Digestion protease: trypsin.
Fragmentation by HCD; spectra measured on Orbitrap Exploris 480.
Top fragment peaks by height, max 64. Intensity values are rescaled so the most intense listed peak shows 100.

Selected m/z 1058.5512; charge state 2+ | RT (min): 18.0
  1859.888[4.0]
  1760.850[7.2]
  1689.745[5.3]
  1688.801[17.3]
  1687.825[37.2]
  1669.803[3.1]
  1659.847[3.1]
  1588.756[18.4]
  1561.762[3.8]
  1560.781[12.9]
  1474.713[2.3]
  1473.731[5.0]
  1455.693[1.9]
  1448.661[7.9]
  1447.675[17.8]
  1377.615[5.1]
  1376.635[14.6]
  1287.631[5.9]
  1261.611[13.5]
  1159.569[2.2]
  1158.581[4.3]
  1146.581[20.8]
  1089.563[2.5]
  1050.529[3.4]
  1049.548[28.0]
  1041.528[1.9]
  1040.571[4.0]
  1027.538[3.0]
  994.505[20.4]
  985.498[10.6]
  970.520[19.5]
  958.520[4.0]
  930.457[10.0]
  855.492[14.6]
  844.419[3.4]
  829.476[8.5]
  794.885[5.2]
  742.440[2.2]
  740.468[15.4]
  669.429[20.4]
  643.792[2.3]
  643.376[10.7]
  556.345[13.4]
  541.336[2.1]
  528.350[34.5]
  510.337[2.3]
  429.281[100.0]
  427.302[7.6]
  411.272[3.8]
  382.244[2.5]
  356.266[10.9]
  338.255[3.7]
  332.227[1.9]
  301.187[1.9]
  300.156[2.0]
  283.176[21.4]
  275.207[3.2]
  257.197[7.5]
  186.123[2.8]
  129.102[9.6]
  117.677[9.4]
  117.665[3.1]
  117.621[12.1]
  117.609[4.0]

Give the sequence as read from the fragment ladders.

The precursor sits at m/z 1058.5512 with charge 2+, so the neutral mass is 2115.088 Da.

The y-ion series, read from the C-terminus, with a start of 19.018 (water plus a proton):
y2 275.207: +256.189 = perhaps K + K
y3 332.227: +57.020 = G
y4 429.281: +97.054 = P
y5 528.350: +99.069 = V
y6 643.376: +115.026 = D
y7 742.440: +99.064 = V
y8 829.476: +87.036 = S
y9 958.520: +129.044 = E
y10 1089.563: +131.043 = M
y11 1146.581: +57.018 = G
y12 1261.611: +115.030 = D
y13 1376.635: +115.024 = D
y14 1447.675: +71.040 = A
y? 1760.850: +313.175 = an unread stretch
Intact peptide (MH+) less the final y ion: 355.25 = an unread stretch

b series read N-terminus first; origin at a proton (1.007):
b2 257.197: +256.190 = perhaps K + K
b3 356.266: +99.069 = V
b4 427.302: +71.036 = A
b5 556.345: +129.043 = E
b6 669.429: +113.084 = L/I
b7 740.468: +71.039 = A
b8 855.492: +115.024 = D
b9 970.520: +115.028 = D
b10 1027.538: +57.018 = G
b11 1158.581: +131.043 = M
b12 1287.631: +129.050 = E
b14 1473.731: +186.100 = a gap that fits S + V (order open)
b15 1588.756: +115.025 = D
b16 1687.825: +99.069 = V

Partial sequence: <256.190>VAELADDGMESVDVPG<256.189>. I and L are not distinguished.

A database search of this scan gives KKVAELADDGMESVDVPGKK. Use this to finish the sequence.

KK accounts for the 256.190 gap (calc. 256.190).
KK accounts for the 256.189 gap (calc. 256.190).
Whole peptide: calculated 2115.088 Da, measured 2115.088.

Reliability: very strong, 99%
Identified fragments: y1-H2O = 129.102 | int(GK) = 186.123 | b2 = 257.197 | y2 = 275.207 | int(PGK) = 283.176 | int(VAE) = 300.156 | y3 = 332.227 | b3-H2O = 338.255 | b3 = 356.266 | int(VPGK) = 382.244 | y4-H2O = 411.272 | b4 = 427.302 | y4 = 429.281 | y5 = 528.350 | b5 = 556.345 | y6 = 643.376 | b6 = 669.429 | b7 = 740.468 | y7 = 742.440 | b15^2 = 794.885 | y8 = 829.476 | b16^2 = 844.419 | b8 = 855.492 | y18^2 = 930.457 | y9 = 958.520 | b9 = 970.520 | b19^2 = 985.498 | y19^2 = 994.505 | b10 = 1027.538 | prec-H2O^2 = 1049.548 | y10 = 1089.563 | y11 = 1146.581 | b11 = 1158.581 | y12 = 1261.611 | b12 = 1287.631 | y13 = 1376.635 | y14 = 1447.675 | b14 = 1473.731 | b15 = 1588.756 | b16-H2O = 1669.803 | b16 = 1687.825 | y17 = 1760.850 | y18 = 1859.888